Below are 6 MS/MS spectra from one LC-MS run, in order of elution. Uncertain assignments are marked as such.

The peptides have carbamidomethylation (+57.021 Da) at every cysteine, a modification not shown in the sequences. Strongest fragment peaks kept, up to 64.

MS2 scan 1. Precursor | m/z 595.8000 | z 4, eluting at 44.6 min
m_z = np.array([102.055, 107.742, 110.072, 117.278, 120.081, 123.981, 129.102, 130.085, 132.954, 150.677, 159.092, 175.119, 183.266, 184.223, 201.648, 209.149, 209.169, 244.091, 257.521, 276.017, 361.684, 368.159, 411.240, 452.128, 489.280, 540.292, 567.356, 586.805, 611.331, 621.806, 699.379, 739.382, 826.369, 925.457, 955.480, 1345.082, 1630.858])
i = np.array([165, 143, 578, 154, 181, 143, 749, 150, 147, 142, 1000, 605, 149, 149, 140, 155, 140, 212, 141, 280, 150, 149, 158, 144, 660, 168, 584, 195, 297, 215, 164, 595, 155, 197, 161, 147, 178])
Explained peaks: 175.119 y1 +R; 411.240 y3 +HV; 540.292 y4 +E; 611.331 y5 +A; 739.382 y6 +Q; 925.457 y7 +W; 699.379 b6; 361.684 y6-NH3^2+; 244.091 int(AGD); 102.055 imm. E; 110.072 imm. H; 159.092 imm. W
Best hit: ARLDKDLEGAGDAAAWQAEHVR at M+1
Certainty: 90%
Theoretical neutral mass: 2378.1727 Da
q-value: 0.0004

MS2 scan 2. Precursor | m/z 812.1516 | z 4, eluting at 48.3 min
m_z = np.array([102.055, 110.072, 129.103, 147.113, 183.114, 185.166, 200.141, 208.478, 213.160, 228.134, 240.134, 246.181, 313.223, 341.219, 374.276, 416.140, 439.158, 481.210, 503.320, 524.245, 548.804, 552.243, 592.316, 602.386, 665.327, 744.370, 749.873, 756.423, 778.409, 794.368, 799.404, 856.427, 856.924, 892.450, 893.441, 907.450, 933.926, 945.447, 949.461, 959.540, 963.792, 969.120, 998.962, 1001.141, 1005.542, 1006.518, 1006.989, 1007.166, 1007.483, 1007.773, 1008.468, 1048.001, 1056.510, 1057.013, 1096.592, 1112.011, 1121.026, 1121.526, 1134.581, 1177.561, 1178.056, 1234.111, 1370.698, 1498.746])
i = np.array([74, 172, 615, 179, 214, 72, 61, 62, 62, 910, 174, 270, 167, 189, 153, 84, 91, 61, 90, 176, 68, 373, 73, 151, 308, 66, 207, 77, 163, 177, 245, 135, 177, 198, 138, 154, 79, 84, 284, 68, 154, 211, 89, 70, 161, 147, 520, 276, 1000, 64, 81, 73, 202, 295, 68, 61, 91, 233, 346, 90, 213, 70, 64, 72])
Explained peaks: 147.113 y1 +K; 246.181 y2 +V; 374.276 y3 +K; 503.320 y4 +E; 602.386 y5 +V; 959.540 y8 +EEV; 1096.592 y9 +H; 548.804 y9^2+; 592.316 y10^2+ +S; 1498.746 y13 +EDA; 749.873 y13^2+; 799.404 y14^2+ +V; 856.427 y15^2+ +N; 949.461 y17^2+ +GE; 1056.510 y19^2+ +VN(+0.98); 1121.026 y20^2+ +E; 1177.561 y21^2+ +I; 1234.111 y22^2+ +L; 945.447 y25^3+ +DDH; 969.120 y26^3+ +A; 228.134 b3 +AGV; 341.219 b4 +L; 892.450 b9; 1005.542 b10 +I; 1134.581 b11 +E; 129.103 y1-H2O; 1048.001 y19-NH3^2+; 1112.011 y20-H2O^2+; 200.141 a3; 313.223 a4; 185.166 int(VL-CO); 213.160 int(VL); 416.140 int(N(+0.98)GEN); 439.158 int(ADDH); 102.055 imm. E; 110.072 imm. H; 856.924 y15^2+ isotope; 1057.013 y19^2+ isotope; 1121.526 y20^2+ isotope; 1178.056 y21^2+ isotope
Best hit: AGVLADDHLIEVN(+0.98)GENVEDASHEEVVEKVK
Certainty: 98%
Theoretical neutral mass: 3244.5735 Da
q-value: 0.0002

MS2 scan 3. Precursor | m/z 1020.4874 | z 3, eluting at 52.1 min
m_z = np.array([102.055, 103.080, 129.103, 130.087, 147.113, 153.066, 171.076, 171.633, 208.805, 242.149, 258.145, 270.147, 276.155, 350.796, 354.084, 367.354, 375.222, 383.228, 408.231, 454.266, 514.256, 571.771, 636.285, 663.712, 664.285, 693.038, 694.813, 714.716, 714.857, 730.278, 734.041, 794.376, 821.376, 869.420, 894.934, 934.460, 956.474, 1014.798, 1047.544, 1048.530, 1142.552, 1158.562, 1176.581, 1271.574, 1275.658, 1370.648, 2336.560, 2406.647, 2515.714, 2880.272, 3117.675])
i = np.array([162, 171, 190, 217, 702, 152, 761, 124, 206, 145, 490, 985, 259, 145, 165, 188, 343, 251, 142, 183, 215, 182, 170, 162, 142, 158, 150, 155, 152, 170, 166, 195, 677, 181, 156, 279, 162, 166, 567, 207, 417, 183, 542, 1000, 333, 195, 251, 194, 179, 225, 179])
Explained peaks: 147.113 y1 +K; 276.155 y2 +E; 375.222 y3 +V; 869.420 y7; 956.474 y8 +S; 514.256 y9^2+ +A; 1142.552 y10 +D; 571.771 y10^2+; 1271.574 y11 +E; 636.285 y11^2+; 1370.648 y12 +V; 171.076 b2 +(+42.01)-AG; 270.147 b3 +V; 383.228 b4 +L; 454.266 b5 +A; 821.376 b8 +DDH; 934.460 b9 +L; 1047.544 b10 +I; 1176.581 b11 +E; 1275.658 b12 +V; 894.934 b17^2+; 129.103 y1-H2O; 130.087 y1-NH3; 258.145 y2-H2O; 153.066 b2-H2O; 1158.562 b11-H2O; 714.857 b14-H2O^2+; 242.149 a3; 1014.798 precursor-NH3^3+; 102.055 imm. E
Best hit: (+42.01)-AGVLADDHLIEVNGENVEDASHEEVVEK
Certainty: 90%
Theoretical neutral mass: 3058.4367 Da
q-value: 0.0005

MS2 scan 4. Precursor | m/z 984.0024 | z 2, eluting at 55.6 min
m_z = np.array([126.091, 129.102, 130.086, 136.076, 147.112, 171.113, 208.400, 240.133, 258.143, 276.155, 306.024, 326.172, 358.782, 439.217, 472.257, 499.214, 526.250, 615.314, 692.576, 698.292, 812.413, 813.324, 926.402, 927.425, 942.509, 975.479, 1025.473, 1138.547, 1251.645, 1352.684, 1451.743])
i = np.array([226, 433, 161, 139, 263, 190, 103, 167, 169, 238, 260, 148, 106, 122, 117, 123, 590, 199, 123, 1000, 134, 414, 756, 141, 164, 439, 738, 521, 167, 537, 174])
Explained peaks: 147.112 y1 +K; 276.155 y2 +E; 439.217 y3 +Y; 526.250 y4 +S; 698.292 y6 +GD; 813.324 y7 +D; 926.402 y8 +L; 1025.473 y9 +V; 1138.547 y10 +L; 1251.645 y11 +L; 1352.684 y12 +T; 1451.743 y13 +V; 171.113 b1 +(+42.01)-K; 258.143 b2 +S; 615.314 b6; 942.509 b9 +TLL; 129.102 y1-H2O; 130.086 y1-NH3; 240.133 b2-H2O; 499.214 b5-NH3; 812.413 b8-NH3; 975.479 precursor-NH3^2+; 136.076 imm. Y
Best hit: (+42.01)-KSGNSVTLLVLDGDSYEK
Certainty: 85%
Theoretical neutral mass: 1965.9895 Da
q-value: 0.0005

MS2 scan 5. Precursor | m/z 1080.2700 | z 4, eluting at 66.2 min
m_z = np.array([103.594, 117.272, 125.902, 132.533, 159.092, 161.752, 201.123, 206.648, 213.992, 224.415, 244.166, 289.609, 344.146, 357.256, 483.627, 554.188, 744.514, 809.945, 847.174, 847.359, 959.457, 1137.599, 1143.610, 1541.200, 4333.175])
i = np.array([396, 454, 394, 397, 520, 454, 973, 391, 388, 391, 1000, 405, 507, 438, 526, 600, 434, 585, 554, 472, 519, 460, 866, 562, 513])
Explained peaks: 244.166 y2 +PK; 357.256 y3 +L; 1137.599 y11; 1143.610 y21^2+; 344.146 b3 +DLD; 201.123 a2; 159.092 imm. W
Best hit: DLDWDEEMAKAQSHDCVPVLSEHPLYILYTSGTTGLPK at M+2
Certainty: 55%

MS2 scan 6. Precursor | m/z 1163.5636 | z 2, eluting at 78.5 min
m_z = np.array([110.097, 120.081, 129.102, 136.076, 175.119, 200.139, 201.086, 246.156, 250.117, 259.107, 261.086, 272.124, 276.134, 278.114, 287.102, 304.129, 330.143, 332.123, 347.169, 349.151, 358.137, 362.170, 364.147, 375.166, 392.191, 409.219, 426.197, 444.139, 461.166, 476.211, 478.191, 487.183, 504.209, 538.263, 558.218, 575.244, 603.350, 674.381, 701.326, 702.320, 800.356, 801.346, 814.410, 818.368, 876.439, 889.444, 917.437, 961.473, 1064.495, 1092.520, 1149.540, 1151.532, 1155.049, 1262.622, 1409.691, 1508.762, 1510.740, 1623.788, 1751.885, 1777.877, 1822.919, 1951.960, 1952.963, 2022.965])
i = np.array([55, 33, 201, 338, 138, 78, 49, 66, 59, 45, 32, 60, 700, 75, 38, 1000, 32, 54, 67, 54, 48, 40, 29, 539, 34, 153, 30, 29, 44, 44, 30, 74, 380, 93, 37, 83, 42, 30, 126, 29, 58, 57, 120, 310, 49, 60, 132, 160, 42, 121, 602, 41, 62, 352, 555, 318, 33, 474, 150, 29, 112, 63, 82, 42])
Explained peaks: 175.119 y1 +R; 246.156 y2 +A; 409.219 y3 +Y; 538.263 y4 +E; 701.326 y5 +Y; 814.410 y6 +L; 961.473 y7 +F; 1092.520 y8 +M; 1149.540 y9 +G; 1262.622 y10 +L; 1409.691 y11 +F; 1508.762 y12 +V; 1623.788 y13 +D; 1751.885 y14 +K; 876.439 y14^2+; 1822.919 y15 +A; 1951.960 y16 +E; 304.129 b2 +(+26.02)-NY; 375.166 b3 +A; 504.209 b4 +E; 575.244 b5 +A; 818.368 b7 +KD; 917.437 b8 +V; 1064.495 b9 +F; 392.191 y3-NH3; 287.102 b2-NH3; 358.137 b3-NH3; 487.183 b4-NH3; 558.218 b5-NH3; 800.356 b7-H2O; 801.346 b7-NH3; 276.134 a2; 347.169 a3; 476.211 a4; 889.444 a8; 1155.049 precursor-NH3^2+; 200.139 int(AK); 201.086 int(AE); 272.124 int(AEA); 362.170 int(DVF); 364.147 int(YAE); 120.081 imm. F; 136.076 imm. Y; 1952.963 y16 isotope
Best hit: (+26.02)-NYAEAKDVFLGMFLYEYAR
Certainty: 85%
Theoretical neutral mass: 2325.1140 Da
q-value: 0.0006

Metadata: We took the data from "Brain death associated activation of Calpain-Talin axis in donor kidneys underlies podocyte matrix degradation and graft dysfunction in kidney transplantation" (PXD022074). organism=Homo sapiens. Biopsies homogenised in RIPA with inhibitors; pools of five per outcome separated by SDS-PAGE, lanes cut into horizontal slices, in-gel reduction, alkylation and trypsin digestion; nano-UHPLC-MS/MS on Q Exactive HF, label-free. The sample: run type: fraction series; material: kidney cortex biopsy, pooled; fraction: gel slice 11. The proteins were cleaved with trypsin. The spectra were recorded on Q Exactive HF.